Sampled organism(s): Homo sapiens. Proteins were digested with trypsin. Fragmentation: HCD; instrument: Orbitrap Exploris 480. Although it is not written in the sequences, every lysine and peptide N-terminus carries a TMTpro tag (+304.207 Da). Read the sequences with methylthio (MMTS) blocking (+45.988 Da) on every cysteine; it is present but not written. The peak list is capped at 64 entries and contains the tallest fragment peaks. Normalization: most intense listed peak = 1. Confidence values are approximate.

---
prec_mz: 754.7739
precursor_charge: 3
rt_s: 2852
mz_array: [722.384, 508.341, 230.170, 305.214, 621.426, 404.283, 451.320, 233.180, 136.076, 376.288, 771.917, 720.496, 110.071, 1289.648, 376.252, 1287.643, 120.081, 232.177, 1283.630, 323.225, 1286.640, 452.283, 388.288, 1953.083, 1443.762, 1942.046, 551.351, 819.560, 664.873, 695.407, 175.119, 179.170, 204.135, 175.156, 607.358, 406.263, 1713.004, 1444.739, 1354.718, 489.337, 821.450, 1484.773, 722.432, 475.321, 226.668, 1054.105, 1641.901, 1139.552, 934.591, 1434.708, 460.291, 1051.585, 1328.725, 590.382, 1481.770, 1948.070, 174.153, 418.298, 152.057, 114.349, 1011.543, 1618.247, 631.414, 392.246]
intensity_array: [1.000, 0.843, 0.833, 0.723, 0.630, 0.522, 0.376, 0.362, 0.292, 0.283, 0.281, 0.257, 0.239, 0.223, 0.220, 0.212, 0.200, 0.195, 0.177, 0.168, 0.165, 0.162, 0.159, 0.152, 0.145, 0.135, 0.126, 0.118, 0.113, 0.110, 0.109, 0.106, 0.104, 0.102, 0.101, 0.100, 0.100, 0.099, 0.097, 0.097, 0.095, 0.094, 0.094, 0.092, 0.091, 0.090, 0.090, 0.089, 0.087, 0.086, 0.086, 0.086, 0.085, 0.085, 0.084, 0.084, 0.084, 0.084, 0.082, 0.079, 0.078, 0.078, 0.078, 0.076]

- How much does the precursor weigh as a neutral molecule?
  2261.300 Da [(m/z − 1.00728) × 3].

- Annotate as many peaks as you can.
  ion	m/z
immonium F	120.081
tag ion	305.214
a1+	376.288
b1+	404.283
y1+	451.320
y2+	508.341
b2+	551.351
b5++	607.358
y3+	621.426
b6++	664.873
int FKD	695.407
y4+	720.496
b7++	722.384
b8++	771.917
y5+	819.560
b9++	821.450
y6+	934.591
b6+	1328.725
b7+	1443.762
b9+	1641.901

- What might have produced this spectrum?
  VFKDDDDVVIGK
Posterior probability: 99%